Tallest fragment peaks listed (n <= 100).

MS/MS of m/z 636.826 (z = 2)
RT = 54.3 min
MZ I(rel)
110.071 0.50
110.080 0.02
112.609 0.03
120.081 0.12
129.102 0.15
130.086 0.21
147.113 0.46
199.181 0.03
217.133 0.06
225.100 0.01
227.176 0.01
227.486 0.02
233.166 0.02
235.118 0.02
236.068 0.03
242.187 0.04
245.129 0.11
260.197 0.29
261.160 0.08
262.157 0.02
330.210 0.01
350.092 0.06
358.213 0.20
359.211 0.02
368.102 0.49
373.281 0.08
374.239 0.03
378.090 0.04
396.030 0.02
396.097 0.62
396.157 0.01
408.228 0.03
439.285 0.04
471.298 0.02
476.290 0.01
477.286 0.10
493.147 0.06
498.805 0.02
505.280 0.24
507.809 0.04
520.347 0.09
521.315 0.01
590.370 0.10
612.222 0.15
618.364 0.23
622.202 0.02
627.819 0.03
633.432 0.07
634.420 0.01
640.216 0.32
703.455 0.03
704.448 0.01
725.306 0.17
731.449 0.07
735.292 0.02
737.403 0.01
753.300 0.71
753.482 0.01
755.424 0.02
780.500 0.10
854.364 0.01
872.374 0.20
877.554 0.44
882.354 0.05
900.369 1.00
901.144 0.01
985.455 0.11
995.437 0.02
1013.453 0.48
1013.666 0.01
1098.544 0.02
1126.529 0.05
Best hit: C[Pyro-carbamidomethyl]DHPFLFLIK - 75%
Interpreted peaks: 147.113 -> y1 | 260.197 -> y2 | 373.281 -> y3 | 520.347 -> y4 | 633.432 -> y5 | 780.500 -> y6 | 877.554 -> y7 | 439.285 -> y7²⁺ | 507.809 -> y8²⁺ | 396.097 -> b3 | 493.147 -> b4 | 640.216 -> b5 | 753.300 -> b6 | 900.369 -> b7 | 1013.453 -> b8 | 1126.529 -> b9 | 129.102 -> y1-H2O | 130.086 -> y1-NH3 | 242.187 -> y2-H2O | 378.090 -> b3-H2O | 622.202 -> b5-H2O | 735.292 -> b6-H2O | 882.354 -> b7-H2O | 995.437 -> b8-H2O | 368.102 -> a3 | 612.222 -> a5 | 725.306 -> a6 | 872.374 -> a7 | 985.455 -> a8 | 1098.544 -> a9 | 627.819 -> precursor-H2O²⁺ | 199.181 -> internal-LI-CO | 217.133 -> internal-PF-CO | 227.176 -> internal-LI | 233.166 -> internal-FL-CO | 235.118 -> internal-HP | 245.129 -> internal-PF | 261.160 -> internal-FL | 358.213 -> internal-PFL | 408.228 -> internal-FLF | 505.280 -> internal-PFLF | 521.315 -> internal-FLFL | 618.364 -> internal-PFLFL | 731.449 -> internal-PFLFLI | 110.071 -> immonium H | 120.081 -> immonium F

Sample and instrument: Sample: Bos taurus. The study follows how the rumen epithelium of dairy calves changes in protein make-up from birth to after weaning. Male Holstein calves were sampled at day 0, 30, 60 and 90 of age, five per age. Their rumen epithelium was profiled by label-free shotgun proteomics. Sample conditions: strain: Holstein; material: rumen epithelium. Protease: trypsin. Instrument and fragmentation method: Q Exactive HF, HCD.